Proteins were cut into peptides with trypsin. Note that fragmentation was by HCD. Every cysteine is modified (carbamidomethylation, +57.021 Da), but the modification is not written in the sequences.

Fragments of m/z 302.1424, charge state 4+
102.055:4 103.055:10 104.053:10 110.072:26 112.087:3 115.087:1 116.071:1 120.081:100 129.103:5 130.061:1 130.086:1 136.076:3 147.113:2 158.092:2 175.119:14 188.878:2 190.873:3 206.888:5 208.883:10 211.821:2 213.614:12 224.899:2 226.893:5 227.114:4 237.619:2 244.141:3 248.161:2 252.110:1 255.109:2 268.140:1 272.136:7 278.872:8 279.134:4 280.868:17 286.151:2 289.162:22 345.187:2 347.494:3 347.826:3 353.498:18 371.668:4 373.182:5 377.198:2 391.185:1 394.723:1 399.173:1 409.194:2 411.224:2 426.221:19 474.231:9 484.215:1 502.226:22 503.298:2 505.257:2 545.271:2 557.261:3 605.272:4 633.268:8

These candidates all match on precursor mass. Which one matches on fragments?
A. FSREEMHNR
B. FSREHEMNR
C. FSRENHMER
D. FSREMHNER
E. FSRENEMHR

A fits best. Compare the matched b and y ions: 7 for A, 3 for B, 2 for C, 2 for D and 2 for E.

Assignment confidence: 0.98
What each peak is:
175.119 → y1
289.162 → y2
426.221 → y3
213.614 → y3^2+
557.261 → y4
279.134 → y4^2+
353.498 → y8^3+
158.092 → y1-17
272.136 → y2-17
409.194 → y3-17
399.173 → y6-18^2+
244.141 → internal SR
252.110 → internal HN
268.140 → internal RE-18
286.151 → internal RE
373.182 → internal SRE
502.226 → internal SREE
102.055 → imm(E)
104.053 → imm(M)
110.072 → imm(H)
112.087 → imm(R-17)
120.081 → imm(F)